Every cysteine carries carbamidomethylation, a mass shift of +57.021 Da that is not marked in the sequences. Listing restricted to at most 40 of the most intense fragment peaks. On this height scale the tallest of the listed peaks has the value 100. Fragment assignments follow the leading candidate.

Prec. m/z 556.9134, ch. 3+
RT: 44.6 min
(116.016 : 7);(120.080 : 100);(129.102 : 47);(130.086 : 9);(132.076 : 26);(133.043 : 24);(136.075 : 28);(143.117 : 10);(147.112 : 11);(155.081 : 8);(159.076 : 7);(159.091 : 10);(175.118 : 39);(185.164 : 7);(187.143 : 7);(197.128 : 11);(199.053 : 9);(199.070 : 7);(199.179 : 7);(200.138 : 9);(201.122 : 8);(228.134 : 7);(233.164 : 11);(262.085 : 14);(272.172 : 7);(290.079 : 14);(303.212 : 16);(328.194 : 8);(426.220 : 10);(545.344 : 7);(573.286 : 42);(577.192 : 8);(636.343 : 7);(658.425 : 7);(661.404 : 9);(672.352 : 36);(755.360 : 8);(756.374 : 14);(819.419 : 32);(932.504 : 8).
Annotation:
- 120.080: F immonium
- 133.043: a1
- 159.076: internal-TG
- 175.118: y1
- 262.085: a2
- 290.079: b2
- 426.220: y3
- 573.286: y4
- 577.192: b5
- 672.352: y5
- 819.419: y6
- 932.504: y7
Best hit: CETGECLFVFNHR [very strong]
PTMs: only the fixed ones; Error: -0.0 ppm; Bonds covered: 8 of 12; From protein: Serine-threonine kinase receptor-associated protein (PTTT1_LOCUS19441, A0A8J9SUN8); Taxon: Phaeodactylum tricornutum; Stretches of unproven order: C1-E2, T3-E5, N11-H12

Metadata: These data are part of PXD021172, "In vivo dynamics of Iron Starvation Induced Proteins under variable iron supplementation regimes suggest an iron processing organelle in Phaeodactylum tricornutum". The sample derives from Phaeodactylum tricornutum. The sample: material: cells. Protein digestion was performed with trypsin. Instrument of acquisition: Q Exactive Plus.